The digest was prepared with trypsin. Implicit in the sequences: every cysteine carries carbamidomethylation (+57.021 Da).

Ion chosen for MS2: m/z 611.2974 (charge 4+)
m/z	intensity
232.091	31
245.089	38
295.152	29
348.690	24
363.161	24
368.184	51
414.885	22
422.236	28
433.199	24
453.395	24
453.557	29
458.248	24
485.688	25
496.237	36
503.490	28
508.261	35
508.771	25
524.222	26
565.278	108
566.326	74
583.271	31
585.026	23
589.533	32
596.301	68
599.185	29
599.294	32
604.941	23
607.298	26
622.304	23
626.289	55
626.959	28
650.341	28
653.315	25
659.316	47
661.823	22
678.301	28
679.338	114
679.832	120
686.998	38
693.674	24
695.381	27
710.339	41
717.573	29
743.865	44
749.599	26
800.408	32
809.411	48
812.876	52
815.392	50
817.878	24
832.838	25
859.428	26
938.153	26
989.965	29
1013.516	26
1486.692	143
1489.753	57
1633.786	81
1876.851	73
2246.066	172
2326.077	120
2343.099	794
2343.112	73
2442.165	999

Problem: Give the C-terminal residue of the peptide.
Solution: Residue: arginine (R).

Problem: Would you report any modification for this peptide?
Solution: No, there is none to report.

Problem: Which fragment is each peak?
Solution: 295.152 y_4^2; 815.392 y_6 +PE; 565.278 y_9^2 +DKA; 414.885 y_10^3 +I; 679.338 y_11^2 +D; 1486.692 y_12 +E; 743.865 y_12^2; 496.237 y_12^3; 1633.786 y_13 +F; 583.271 y_14^3 +N; 1876.851 y_15 +E; 626.289 y_15^3; 659.316 y_16^3 +V; 2246.066 y_19 +GNV; 2343.112 y_20 +P; 368.184 b_4; 566.326 b_6 +VV; 695.381 b_7 +E; 809.411 b_8 +N; 2326.077 y_20-NH3; 2442.165 parent; 596.301 int. PGNVVE

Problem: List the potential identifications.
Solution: VPGNVVENFEDIDKAPEERER, probability 0.99